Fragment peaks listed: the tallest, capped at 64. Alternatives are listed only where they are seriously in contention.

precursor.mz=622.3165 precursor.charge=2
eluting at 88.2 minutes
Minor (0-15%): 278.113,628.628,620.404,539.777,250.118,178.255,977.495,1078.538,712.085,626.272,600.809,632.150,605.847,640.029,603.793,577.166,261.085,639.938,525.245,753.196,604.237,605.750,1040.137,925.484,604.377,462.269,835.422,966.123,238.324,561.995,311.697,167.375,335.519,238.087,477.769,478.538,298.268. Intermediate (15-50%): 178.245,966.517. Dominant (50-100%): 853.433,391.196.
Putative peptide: NYIPRFWTF 0.99
Calculated mass: 1242.6186 Da; Error: -0.1 ppm; Cleavages seen: 4 of 8; Protein's organism: Homo sapiens; Neutral mass: 1242.618 Da; Order not fixed by the main ion series: N1-Y2, P4-W7
Interpreted peaks: a2 250.118, b2-NH3 261.085, b2 278.113, b3 391.196, b8^2+ 539.777, y6-H2O 835.422, y6 853.433, y7 966.517, b7 977.495, b8 1078.538

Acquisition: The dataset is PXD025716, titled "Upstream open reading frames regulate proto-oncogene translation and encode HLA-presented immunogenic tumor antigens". Origin (species): Homo sapiens. Sample conditions: material: CD34-enriched hematopoietic progenitor cells from mobilized blood; clinical group: benign (no hematological malignancy); extract: HLA class I peptides (W6/32 immunoaffinity); method: nano-LC-MS/MS, Orbitrap Fusion Lumos, CID, positive. The peptides were analyzed without enzymatic digestion. Frag. method: CID.